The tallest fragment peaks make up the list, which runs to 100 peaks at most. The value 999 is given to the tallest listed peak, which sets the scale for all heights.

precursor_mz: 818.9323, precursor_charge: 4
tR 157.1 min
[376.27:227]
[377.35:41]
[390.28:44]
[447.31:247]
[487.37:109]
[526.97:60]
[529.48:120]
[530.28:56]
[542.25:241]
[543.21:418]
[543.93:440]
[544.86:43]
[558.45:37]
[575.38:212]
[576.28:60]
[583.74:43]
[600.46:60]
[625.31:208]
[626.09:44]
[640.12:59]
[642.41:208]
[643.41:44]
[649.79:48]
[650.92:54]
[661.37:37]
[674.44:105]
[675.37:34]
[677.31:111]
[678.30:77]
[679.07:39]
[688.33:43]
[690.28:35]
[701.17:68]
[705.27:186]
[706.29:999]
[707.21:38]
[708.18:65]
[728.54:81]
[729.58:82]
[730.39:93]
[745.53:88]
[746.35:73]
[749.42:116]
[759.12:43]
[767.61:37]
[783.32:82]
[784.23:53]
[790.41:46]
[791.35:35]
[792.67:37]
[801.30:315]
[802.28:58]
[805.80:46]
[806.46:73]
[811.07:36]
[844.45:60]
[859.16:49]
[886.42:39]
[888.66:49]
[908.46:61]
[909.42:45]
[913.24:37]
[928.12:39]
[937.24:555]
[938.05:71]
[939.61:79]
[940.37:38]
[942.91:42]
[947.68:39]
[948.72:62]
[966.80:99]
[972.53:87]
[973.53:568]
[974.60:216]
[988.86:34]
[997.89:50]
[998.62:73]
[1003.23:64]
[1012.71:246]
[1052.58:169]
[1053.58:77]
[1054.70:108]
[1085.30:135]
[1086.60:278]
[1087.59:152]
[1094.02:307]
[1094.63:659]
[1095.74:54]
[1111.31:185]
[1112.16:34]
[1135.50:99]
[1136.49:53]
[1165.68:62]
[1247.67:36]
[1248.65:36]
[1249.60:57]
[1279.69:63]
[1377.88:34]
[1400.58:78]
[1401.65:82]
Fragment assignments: 376.27: y1 | 447.31: y2 | 575.38: y3 | 674.44: y4 | 745.53: y5 | 908.46: y6 | 1052.58: y8 | 1165.68: y9 | 1377.88: y11 | 888.66: y15^2 | 937.24: y16^2 | 1012.71: y17^2 | 1094.02: y18^2 | 642.41: b4 | 729.58: b5 | 844.45: b6 | 973.53: b7 | 487.37: b7^2 | 1086.60: b8 | 543.93: b8^2 | 1249.60: b9 | 1400.58: b10 | 749.42: b11^2 | 1054.70: b17^2 | 1111.31: b18^2 | 728.54: y5-17 | 1085.30: y18-18^2 | 377.35: y1 isotope | 576.28: y3 isotope | 643.41: b4 isotope | 675.37: y4 isotope | 909.42: y6 isotope | 974.60: b7 isotope | 1053.58: y8 isotope | 1087.59: b8 isotope | 1401.65: b10 isotope
Peptide: [TMT6plex]-EGILSDEIYC[Trioxidation]PPETAVLLGSYAVQAK[TMT6plex] [high]
Formula: C140[13C]8H236N30[15N]2O48S | Calculated monoisotopic mass: 3271.6940 Da | Mass error: +1.9 ppm | Intensity explained: 48% | Backbone bonds with an ion: 17 of 25 | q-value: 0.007 | Neutral mass: 3271.700 Da | Order taken from the database: E1-L4, P12-A15, V16-L17, G19-S20

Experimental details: Biological source: Homo sapiens. The sample: fraction: 5. The enzyme used for digestion was trypsin. Measured on Orbitrap Fusion Lumos (CID). Low-resolution MS/MS; allow 0.5 m/z on fragment masses.